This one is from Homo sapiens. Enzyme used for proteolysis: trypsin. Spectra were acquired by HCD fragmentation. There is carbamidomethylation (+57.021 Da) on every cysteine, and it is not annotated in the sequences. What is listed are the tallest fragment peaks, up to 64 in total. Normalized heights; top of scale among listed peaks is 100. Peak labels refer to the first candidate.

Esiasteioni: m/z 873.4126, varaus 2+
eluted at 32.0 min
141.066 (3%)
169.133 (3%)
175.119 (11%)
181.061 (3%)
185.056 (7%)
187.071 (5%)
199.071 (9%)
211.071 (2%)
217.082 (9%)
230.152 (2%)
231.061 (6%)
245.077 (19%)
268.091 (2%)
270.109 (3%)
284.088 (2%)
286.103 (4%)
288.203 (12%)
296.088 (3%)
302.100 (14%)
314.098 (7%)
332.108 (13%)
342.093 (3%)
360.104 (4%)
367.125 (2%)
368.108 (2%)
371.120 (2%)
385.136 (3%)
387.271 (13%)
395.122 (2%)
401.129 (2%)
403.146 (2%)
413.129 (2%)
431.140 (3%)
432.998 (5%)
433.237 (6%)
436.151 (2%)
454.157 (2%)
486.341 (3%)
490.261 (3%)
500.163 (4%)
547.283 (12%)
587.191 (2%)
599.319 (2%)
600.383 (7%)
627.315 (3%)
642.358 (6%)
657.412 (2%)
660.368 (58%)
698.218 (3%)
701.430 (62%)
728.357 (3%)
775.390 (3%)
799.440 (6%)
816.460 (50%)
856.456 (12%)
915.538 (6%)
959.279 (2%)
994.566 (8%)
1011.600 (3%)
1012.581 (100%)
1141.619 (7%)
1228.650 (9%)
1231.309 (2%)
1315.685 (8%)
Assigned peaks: [(175.119, "y_1"), (288.203, "y_2"), (387.271, "y_3"), (486.341, "y_4"), (600.383, "y_5"), (701.430, "y_6"), (816.460, "y_7"), (915.538, "y_8"), (1012.581, "y_9"), (1141.619, "y_10"), (1228.650, "y_11"), (1315.685, "y_12"), (187.071, "b_2"), (302.100, "b_3"), (431.140, "b_4"), (799.440, "y_7-NH3"), (994.566, "y_9-H2O"), (284.088, "b_3-H2O"), (413.129, "b_4-H2O"), (500.163, "b_5-H2O"), (587.191, "b_6-H2O"), (403.146, "a_4"), (199.071, "int ES-H2O"), (217.082, "int ES"), (231.061, "int DD"), (245.077, "int DE"), (314.098, "int DES-H2O"), (332.108, "int DES"), (342.093, "int DDE-H2O"), (360.104, "int DDE")]
Ranking:
1) ADDESSEPVN[Deamidated]TNVVLR - firm, 99%
Modified residues: deamidation on N10
Molecular formula: C71H116N20O31
Precursor error: -0.5 ppm
Intensity explained: 70%
Protein: Neuronal acetylcholine receptor subunit alpha-9 (CHRNA9, Q9UGM1)